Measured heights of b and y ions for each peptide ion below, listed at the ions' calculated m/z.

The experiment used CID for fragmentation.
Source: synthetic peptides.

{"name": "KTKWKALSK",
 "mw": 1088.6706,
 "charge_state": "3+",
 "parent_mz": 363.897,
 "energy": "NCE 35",
 "mz": [336.71,347.23,358.24,372.23,418.27,428.77,430.77,472.29,481.30],
 "rel_int": [30,40,999,10,40,20,40,70,160],
 "label": ["b5^2","y3","b3","b6^2","y4","b7^2","y7^2","b8^2","y8^2"]}

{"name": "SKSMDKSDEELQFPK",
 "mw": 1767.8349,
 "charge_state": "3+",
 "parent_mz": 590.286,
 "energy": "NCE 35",
 "mz": [216.13,244.17,391.23,440.20,504.72,519.29,549.23,569.24,610.81,625.78,632.38,668.33,677.33,689.81,733.85,761.42,763.35,777.36,890.46,1005.49,1092.52],
 "rel_int": [50,40,40,40,10,30,30,70,30,20,50,50,20,20,130,50,40,999,50,20,30],
 "label": ["b2","y2","y3","b8^2","b9^2","y4","b5","b10^2","y10^2","b11^2","y5","y11^2","b6","b12^2","y12^2","y6","b13^2","y13^2","y7","y8","y9"]}

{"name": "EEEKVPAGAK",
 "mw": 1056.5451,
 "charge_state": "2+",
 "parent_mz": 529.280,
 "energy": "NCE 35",
 "mz": [218.15,222.13,259.09,275.17,308.15,335.72,346.21,356.68,388.14,392.20,400.24,420.71,443.26,456.23,464.76,516.23,542.33,615.30,670.42,783.39,799.47,840.41,911.45,928.51],
 "rel_int": [20,10,40,40,20,170,70,20,40,30,500,10,999,290,170,150,420,160,330,70,330,20,140,10],
 "label": ["y2","y5^2","b2","y3","b5^2","y7^2","y4","b6^2","b3","b7^2","y8^2","b8^2","y5","b9^2","y9^2","b4","y6","b5","y7","b7","y8","b8","b9","y9"]}

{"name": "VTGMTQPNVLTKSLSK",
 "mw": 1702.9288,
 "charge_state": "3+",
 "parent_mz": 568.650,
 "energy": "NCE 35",
 "mz": [201.12,389.19,543.83,562.36,607.86,658.38,723.90,752.41,802.94],
 "rel_int": [40,10,40,110,30,170,40,999,220],
 "label": ["b2","b4","y10^2","y5","y11^2","y12^2","y13^2","y14^2","y15^2"]}

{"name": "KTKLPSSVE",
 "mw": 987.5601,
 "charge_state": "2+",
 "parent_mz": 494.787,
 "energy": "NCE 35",
 "mz": [148.06,230.15,247.13,328.21,334.16,358.24,371.73,380.22,421.19,430.74,471.33,518.25,568.38,631.33,655.41,742.45,759.42,841.51,860.47],
 "rel_int": [89,67,111,44,44,111,44,22,999,67,511,533,44,155,89,133,155,244,710],
 "label": ["y1","b2","y2","b6^2","y3","b3","b7^2","y7^2","y4","y8^2","b4","y5","b5","y6","b6","b7","y7","b8","y8"]}

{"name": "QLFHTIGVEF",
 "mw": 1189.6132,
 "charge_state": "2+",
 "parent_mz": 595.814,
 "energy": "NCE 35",
 "mz": [242.15,295.13,314.17,389.22,394.20,399.22,448.75,451.22,513.27,526.28,531.78,564.30,627.32,665.35,740.41,797.43,802.41,896.50,949.48,1025.54],
 "rel_int": [30,290,10,20,30,20,70,80,829,40,40,90,20,40,160,70,30,999,80,190],
 "label": ["b2","y2","b5^2","b3","y3","b7^2","b8^2","y4","b9^2","b4","y9^2","y5","b5","y6","b6","b7","y7","b8","y8","b9"]}

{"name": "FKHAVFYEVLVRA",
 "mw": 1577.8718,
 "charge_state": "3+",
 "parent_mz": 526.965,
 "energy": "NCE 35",
 "mz": [229.66,242.64,246.16,276.17,279.19,292.17,343.71,345.22,365.71,413.23,425.25,447.24,458.31,484.27,498.78,511.76,548.31,557.38,561.29,583.34,617.83,652.36,667.37,686.42,716.41,730.40,745.42,849.48,893.47,996.55,1022.51,1121.58],
 "rel_int": [70,20,100,60,70,20,30,599,140,70,180,509,999,90,260,619,40,799,589,220,539,210,120,480,40,170,240,140,80,30,90,30],
 "label": ["y4^2","b4^2","y2","b2","y5^2","b5^2","y6^2","y3","b6^2","b3","y7^2","b7^2","y4","b4","y8^2","b8^2","y9^2","y5","b9^2","b5","b10^2","y11^2","b11^2","y6","y12^2","b6","b12^2","y7","b7","y8","b8","b9"]}